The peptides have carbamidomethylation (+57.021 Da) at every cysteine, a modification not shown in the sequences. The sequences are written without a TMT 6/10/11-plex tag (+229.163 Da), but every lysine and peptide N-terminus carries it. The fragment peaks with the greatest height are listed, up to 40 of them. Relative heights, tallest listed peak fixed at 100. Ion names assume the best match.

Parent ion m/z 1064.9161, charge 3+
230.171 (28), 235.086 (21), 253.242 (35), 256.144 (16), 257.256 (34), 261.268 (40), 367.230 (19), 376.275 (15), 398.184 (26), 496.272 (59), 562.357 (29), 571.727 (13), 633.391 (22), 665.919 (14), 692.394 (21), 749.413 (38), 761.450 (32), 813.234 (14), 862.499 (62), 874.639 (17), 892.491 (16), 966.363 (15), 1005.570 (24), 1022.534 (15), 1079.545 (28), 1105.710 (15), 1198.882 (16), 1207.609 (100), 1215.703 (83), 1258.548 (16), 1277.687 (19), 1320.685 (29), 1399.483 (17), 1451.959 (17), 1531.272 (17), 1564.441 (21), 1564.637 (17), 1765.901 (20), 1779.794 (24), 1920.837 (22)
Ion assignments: y1 +K at 376.275, y2 +W at 562.357, y3 +A at 633.391, y4 +Q at 761.450, y5 +M at 892.491, y6 +L at 1005.570, y8 +PL at 1215.703, b1 +H at 367.230, b2 +E at 496.272, b4 +PV at 692.394, b5 +G at 749.413, b6 +I at 862.499, b7 +C at 1022.534, b8 +G at 1079.545, b9 +Q at 1207.609, b10 +I at 1320.685, internal PWN at 398.184, tag ion at 230.171
Interpretation: HEPVGICGQIIPWNFPLLMQAWK
Estimated confidence: confident, 99%
Modifications: only the fixed ones
Chemical formula: C145[13C]8H232N34[15N]2O34S2
Calculated mass: 3191.7182 Da
Matched intensity: 59%
Protein's organism: Mytilus galloprovincialis
Measured neutral mass: 3191.726 Da
Stretches of unproven order: P3-V4, I11-F15, P16-L17

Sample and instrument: Sample: Mytilus galloprovincialis. Experimental condition: run type: fraction series; material: gills; mixed conditions: control, solvent control (acetone) and TDCPP 10 µg/L at 7 and 28 days; extract: high pH reversed-phase peptide fraction; fraction: fraction 8. The proteins had been digested by trypsin. The instrument was LTQ Orbitrap Elite.